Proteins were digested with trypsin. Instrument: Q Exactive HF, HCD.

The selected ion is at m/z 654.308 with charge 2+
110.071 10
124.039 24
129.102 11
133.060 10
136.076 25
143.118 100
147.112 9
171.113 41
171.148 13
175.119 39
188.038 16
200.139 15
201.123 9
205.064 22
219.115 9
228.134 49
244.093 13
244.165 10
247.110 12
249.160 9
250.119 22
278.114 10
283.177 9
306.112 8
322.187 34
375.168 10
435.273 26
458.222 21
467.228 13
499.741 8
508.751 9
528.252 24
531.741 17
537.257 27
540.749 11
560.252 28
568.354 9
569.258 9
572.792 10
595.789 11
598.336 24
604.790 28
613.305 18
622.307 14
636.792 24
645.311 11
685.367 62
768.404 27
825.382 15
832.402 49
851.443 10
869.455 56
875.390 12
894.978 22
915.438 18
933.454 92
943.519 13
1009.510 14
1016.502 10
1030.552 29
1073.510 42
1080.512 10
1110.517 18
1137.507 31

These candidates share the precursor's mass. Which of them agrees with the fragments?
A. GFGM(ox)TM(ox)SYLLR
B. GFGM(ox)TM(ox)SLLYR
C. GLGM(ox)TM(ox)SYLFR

C.

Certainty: 0.99
Assigned peaks: [(136.076, "immonium Y"), (143.118, "a2"), (171.113, "b2"), (175.119, "y1"), (200.139, "a3"), (205.064, "int GM(ox)"), (228.134, "b3"), (306.112, "int GM(ox)T"), (322.187, "y2"), (375.168, "b4"), (435.273, "y3"), (458.222, "y7-H2O^2"), (467.228, "y7^2"), (508.751, "y8-CH4SO^2"), (531.741, "y8-H2O^2"), (537.257, "y9-CH4SO^2"), (540.749, "y8^2"), (560.252, "y9-H2O^2"), (569.258, "y9^2"), (598.336, "y4"), (622.307, "p-CH4SO^2"), (645.311, "p-H2O^2"), (685.367, "y5"), (768.404, "y6-CH4SO"), (832.402, "y6"), (869.455, "y7-CH4SO"), (915.438, "y7-H2O"), (933.454, "y7"), (1073.510, "y9-CH4SO"), (1137.507, "y9")]